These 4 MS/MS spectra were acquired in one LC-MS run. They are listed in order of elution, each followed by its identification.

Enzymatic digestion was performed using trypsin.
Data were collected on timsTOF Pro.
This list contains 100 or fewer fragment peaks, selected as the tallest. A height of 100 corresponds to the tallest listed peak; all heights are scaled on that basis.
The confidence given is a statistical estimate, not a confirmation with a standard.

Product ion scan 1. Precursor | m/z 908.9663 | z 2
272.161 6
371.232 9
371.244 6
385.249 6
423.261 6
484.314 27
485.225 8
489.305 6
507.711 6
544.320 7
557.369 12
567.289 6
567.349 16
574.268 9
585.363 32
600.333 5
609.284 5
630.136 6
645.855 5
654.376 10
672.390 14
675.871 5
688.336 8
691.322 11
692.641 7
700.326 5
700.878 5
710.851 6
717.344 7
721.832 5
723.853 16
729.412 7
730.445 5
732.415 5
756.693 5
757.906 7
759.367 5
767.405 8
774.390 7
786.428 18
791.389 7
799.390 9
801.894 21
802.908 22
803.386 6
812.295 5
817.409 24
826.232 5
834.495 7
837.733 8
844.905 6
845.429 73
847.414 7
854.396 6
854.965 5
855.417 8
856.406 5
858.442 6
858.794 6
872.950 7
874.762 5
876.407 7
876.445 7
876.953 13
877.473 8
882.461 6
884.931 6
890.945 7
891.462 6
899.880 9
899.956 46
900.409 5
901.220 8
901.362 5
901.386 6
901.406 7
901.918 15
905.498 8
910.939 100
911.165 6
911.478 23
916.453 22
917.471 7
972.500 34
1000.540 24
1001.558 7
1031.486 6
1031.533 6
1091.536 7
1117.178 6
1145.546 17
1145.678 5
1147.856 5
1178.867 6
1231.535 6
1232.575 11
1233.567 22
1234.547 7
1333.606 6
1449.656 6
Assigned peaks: b(4) 371.232; b(5) 484.314; y(5) 544.320; a(6) 557.369; b(6)-H2O 567.349; b(6) 585.363; b(7)-H2O 654.376; b(7) 672.390; y(15)²⁺ 723.853; b(8) 729.412; b(9) 786.428; y(8) 845.429; precursor-H2O²⁺ 899.956; y(9) 916.453; b(11) 972.500; y(10) 1031.486; y(12) 1145.546; y(13) 1232.575; y(14) 1333.606
Potential peptides:
1. SIGILTSGGDAPGM[+15.9949]NAAIR: 0.99
Chemical formula: C75H129N23O27S | Error: +1.7 ppm | Backbone bonds with an ion: 9 of 18 | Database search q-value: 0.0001 | Observed mass: 1815.918 Da

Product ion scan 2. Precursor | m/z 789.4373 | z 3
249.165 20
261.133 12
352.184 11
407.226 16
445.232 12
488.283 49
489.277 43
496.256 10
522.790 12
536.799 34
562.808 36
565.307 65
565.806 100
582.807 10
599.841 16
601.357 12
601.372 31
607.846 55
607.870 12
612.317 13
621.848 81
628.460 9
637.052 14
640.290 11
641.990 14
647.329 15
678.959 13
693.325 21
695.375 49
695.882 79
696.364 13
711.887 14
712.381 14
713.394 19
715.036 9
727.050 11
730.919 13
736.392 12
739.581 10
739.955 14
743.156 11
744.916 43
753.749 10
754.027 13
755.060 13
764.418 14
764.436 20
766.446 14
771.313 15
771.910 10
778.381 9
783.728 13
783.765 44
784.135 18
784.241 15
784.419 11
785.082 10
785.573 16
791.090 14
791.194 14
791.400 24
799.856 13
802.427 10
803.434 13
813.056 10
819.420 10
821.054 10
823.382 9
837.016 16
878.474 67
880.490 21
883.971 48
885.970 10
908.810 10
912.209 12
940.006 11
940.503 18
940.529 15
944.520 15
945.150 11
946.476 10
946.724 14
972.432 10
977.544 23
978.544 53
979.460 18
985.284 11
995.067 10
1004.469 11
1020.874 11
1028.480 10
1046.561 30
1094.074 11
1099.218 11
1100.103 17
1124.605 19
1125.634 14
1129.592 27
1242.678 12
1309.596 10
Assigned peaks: a(2) 249.165; y(4) 488.283; y(8)²⁺ 489.277; b(9)²⁺ 536.799; y(9)²⁺ 562.808; b(10)²⁺ 565.307; y(5) 601.372; b(11)²⁺ 621.848; b(12)²⁺ 695.375; b(12)²⁺ iso1 695.882; y(12)²⁺ 711.887; b(13)-NH3²⁺ 736.392; b(13)²⁺ 744.916; y(6) 764.436; precursor-NH3³⁺ 783.765; y(7) 878.474; b(16)²⁺ 940.006; b(16)²⁺ iso1 940.503; b(8) 944.520; y(8) 977.544; b(18)²⁺ 1046.561; y(9) 1124.605; b(10) 1129.592; b(11) 1242.678
Potential peptides:
1. IYLRPETAQGIFVNYLNVQK: 0.99
Chemical formula: C110H172N28O30 | Error: +4.5 ppm | Backbone bonds with an ion: 10 of 19 | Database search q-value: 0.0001 | Observed mass: 2365.290 Da

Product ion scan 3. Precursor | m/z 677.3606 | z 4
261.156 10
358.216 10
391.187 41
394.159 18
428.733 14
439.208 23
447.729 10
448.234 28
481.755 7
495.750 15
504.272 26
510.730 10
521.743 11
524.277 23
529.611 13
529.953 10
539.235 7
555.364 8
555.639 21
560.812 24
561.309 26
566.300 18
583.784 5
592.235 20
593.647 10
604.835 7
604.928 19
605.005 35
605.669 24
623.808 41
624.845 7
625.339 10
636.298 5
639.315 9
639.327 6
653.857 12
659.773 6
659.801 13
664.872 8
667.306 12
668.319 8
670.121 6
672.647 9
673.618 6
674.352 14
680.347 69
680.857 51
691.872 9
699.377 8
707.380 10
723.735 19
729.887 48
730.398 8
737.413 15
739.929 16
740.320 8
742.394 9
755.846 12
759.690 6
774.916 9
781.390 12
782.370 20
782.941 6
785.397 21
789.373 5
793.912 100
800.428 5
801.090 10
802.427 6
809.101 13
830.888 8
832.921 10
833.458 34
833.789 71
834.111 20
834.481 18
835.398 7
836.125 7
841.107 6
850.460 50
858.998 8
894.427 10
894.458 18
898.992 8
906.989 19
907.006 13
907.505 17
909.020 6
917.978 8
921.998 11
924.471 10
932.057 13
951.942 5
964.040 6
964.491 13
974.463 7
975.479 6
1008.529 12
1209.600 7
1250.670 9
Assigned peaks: b(7)²⁺ 391.187; b(8)-NH3²⁺ 439.208; b(8)²⁺ 447.729; b(9)-NH3²⁺ 495.750; b(9)²⁺ 504.272; y(14)³⁺ 529.611; b(10)²⁺ 560.812; b(10)²⁺ iso1 561.309; y(10)²⁺ 566.300; y(16)³⁺ 605.005; y(11)²⁺ 623.808; b(11)²⁺ 624.845; y(22)⁴⁺ 625.339; y(12)²⁺ 680.347; y(13)²⁺ 729.887; y(14)-NH3²⁺ 785.397; y(14)²⁺ 793.912; y(21)³⁺ 801.090; y(22)³⁺ 833.458; y(22)³⁺ iso1 833.789; y(15)²⁺ 850.460; b(8) 894.458; y(16)²⁺ 907.006; y(16)²⁺ iso1 907.505
Potential peptides:
1. AHPDVFNILLQVLDDGRLTDNKGR: 0.90
Chemical formula: C118H192N36O37 | Error: -4.3 ppm | Backbone bonds with an ion: 10 of 23 | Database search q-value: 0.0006 | Observed mass: 2705.413 Da

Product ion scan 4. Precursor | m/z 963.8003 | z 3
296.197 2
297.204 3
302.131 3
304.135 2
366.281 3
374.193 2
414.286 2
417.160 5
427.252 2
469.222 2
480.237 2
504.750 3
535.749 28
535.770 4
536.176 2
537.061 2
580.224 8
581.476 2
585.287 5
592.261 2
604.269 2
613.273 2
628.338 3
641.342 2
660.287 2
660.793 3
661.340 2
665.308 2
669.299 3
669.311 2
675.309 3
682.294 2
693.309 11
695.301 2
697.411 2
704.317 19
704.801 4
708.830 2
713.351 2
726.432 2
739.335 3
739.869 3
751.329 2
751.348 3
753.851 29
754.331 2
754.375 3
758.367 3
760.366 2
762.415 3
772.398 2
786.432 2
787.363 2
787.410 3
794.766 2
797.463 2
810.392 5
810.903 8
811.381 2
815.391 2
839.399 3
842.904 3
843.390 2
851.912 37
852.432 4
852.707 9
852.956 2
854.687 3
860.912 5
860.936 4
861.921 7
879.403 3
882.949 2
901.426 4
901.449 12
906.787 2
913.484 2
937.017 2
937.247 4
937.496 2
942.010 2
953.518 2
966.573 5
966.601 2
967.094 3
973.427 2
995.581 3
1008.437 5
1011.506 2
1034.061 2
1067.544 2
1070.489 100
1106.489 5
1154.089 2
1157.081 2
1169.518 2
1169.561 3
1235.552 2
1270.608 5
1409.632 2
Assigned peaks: b(3) 302.131; b(4) 417.160; y(9)²⁺ 535.749; b(5) 580.224; y(10)²⁺ 585.287; y(5) 592.261; a(6) 665.308; b(6)-H2O 675.309; b(6) 693.309; y(6) 739.335; y(8) 973.427; y(9) 1070.489; b(10) 1106.489; y(10) 1169.561; y(11) 1270.608
Potential peptides:
1. TAEDYLGQEVTEAVITVPAYFSDSQR: 0.90
Chemical formula: C127H193N31O46 | Error: +2.6 ppm | Backbone bonds with an ion: 11 of 25 | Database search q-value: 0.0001 | Observed mass: 2888.379 Da